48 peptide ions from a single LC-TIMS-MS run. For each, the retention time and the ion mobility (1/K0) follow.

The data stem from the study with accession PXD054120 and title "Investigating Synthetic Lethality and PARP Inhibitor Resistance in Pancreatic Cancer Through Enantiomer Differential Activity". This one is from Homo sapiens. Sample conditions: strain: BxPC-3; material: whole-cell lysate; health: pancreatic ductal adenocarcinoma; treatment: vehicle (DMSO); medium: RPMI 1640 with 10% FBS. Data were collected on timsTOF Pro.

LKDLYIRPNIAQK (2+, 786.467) RT 24.9 min; 1/K0 = 1.078
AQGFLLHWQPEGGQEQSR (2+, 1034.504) RT 35.0 min; 1/K0 = 1.176
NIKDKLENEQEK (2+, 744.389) RT 14.8 min; 1/K0 = 1.018
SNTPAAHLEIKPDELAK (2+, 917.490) RT 26.8 min; 1/K0 = 1.122
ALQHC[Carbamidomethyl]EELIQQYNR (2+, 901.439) RT 25.3 min; 1/K0 = 1.108
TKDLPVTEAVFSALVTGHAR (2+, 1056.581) RT 44.2 min; 1/K0 = 1.229
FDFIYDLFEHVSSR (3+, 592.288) RT 55.4 min; 1/K0 = 0.876
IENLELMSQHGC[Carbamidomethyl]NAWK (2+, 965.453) RT 32.0 min; 1/K0 = 1.153
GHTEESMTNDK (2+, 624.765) RT 10.2 min; 1/K0 = 0.892
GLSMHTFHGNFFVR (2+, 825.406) RT 32.5 min; 1/K0 = 1.080
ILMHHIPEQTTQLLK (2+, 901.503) RT 28.9 min; 1/K0 = 1.198
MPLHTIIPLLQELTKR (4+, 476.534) RT 48.2 min; 1/K0 = 0.802
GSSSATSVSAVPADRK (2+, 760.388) RT 14.8 min; 1/K0 = 1.072
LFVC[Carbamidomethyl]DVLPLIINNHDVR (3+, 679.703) RT 52.4 min; 1/K0 = 0.951
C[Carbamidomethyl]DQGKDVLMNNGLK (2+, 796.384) RT 23.1 min; 1/K0 = 1.050
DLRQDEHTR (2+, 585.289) RT 10.6 min; 1/K0 = 0.901
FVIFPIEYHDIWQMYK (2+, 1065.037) RT 54.4 min; 1/K0 = 1.282
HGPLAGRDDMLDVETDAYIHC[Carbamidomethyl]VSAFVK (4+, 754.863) RT 45.6 min; 1/K0 = 1.005
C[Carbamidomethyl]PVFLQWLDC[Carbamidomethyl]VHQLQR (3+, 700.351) RT 51.9 min; 1/K0 = 0.945
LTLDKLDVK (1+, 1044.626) RT 27.4 min; 1/K0 = 1.203
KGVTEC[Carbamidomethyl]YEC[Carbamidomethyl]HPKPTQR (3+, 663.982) RT 12.9 min; 1/K0 = 0.869
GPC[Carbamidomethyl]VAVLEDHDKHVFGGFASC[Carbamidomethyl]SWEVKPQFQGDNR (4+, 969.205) RT 38.3 min; 1/K0 = 1.078
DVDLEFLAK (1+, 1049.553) RT 42.4 min; 1/K0 = 1.212
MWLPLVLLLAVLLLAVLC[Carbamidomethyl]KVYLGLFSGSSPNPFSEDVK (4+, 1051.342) RT 59.0 min; 1/K0 = 1.237
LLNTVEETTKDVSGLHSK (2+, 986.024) RT 28.1 min; 1/K0 = 1.225
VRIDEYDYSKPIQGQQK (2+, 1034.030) RT 24.3 min; 1/K0 = 1.184
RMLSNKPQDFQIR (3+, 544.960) RT 22.1 min; 1/K0 = 0.844
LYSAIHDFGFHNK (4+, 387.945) RT 27.9 min; 1/K0 = 0.732
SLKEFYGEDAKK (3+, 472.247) RT 17.1 min; 1/K0 = 0.770
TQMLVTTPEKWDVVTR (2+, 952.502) RT 36.7 min; 1/K0 = 1.159
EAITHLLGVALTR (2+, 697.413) RT 40.8 min; 1/K0 = 1.006
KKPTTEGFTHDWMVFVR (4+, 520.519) RT 35.2 min; 1/K0 = 0.864
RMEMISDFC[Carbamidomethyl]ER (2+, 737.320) RT 29.0 min; 1/K0 = 1.008
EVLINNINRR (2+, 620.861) RT 21.3 min; 1/K0 = 0.925
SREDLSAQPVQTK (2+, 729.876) RT 16.0 min; 1/K0 = 0.987
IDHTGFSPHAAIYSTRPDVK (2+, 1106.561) RT 24.5 min; 1/K0 = 1.209
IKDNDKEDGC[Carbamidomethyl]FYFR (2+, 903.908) RT 23.4 min; 1/K0 = 1.099
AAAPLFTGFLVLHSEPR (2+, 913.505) RT 47.4 min; 1/K0 = 1.235
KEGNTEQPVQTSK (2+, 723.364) RT 7.5 min; 1/K0 = 0.973
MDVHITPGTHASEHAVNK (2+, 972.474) RT 17.5 min; 1/K0 = 1.164
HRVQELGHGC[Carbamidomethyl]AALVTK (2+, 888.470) RT 16.9 min; 1/K0 = 1.127
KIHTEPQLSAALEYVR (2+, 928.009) RT 32.3 min; 1/K0 = 1.134
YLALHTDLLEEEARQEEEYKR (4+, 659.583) RT 34.4 min; 1/K0 = 0.877
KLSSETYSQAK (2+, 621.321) RT 12.2 min; 1/K0 = 0.913
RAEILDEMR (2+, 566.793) RT 23.7 min; 1/K0 = 0.898
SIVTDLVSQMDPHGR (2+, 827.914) RT 43.7 min; 1/K0 = 1.090
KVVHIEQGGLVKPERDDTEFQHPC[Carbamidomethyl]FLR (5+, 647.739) RT 28.9 min; 1/K0 = 0.933
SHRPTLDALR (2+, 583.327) RT 16.5 min; 1/K0 = 0.897